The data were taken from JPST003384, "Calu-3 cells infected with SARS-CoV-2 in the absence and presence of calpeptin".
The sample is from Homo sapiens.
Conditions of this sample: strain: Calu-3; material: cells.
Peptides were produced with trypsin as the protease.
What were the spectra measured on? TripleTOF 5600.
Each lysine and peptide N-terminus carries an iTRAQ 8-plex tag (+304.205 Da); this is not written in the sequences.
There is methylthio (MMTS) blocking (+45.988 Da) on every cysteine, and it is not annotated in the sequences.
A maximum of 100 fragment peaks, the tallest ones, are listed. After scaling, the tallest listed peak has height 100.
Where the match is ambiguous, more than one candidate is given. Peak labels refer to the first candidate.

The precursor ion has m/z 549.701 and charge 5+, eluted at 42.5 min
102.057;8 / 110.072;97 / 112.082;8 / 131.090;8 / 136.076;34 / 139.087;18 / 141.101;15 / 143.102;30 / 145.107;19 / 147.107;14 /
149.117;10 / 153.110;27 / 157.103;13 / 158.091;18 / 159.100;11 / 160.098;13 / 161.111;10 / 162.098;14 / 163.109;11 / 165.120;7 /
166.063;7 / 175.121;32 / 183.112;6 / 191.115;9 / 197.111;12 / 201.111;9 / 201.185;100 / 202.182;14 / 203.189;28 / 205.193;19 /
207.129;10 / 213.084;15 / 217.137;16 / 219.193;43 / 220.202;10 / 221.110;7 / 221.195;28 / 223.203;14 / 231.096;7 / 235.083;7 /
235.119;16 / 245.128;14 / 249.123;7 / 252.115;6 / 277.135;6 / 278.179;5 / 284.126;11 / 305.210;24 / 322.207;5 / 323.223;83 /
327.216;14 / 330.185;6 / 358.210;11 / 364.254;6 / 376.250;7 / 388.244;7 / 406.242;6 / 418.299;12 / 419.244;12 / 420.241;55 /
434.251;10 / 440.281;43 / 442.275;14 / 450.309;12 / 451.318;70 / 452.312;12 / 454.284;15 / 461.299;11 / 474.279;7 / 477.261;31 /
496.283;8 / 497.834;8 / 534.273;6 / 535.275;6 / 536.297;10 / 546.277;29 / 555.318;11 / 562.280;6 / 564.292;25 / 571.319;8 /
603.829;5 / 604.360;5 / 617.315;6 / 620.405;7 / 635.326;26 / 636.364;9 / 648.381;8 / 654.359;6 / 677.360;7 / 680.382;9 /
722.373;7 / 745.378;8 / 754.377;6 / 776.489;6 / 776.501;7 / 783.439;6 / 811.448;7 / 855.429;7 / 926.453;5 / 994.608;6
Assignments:
110.072,immonium H
451.318,y1
420.241,b1
477.261,b2
546.277,b3-H2O
635.326,b4
564.292,b3
305.210,cleaved tag
327.216,GLR internal
358.210,PFI internal
536.297,a3
745.378,b11++
617.315,b4-H2O
994.608,y6-NH3
Suggested sequence: DGSAFEDGLRHPFIVNHPK, very likely
Chemical formula: C110[13C]14H190N34[15N]2O34 | Calculated monoisotopic mass: 2743.4656 Da | Share of listed intensity explained: 26% | Bond coverage: 6 of 18 | From protein: Double-stranded RNA-specific adenosine deaminase (ADAR, P55265) | Species: Homo sapiens | Observed mass: 2743.469 Da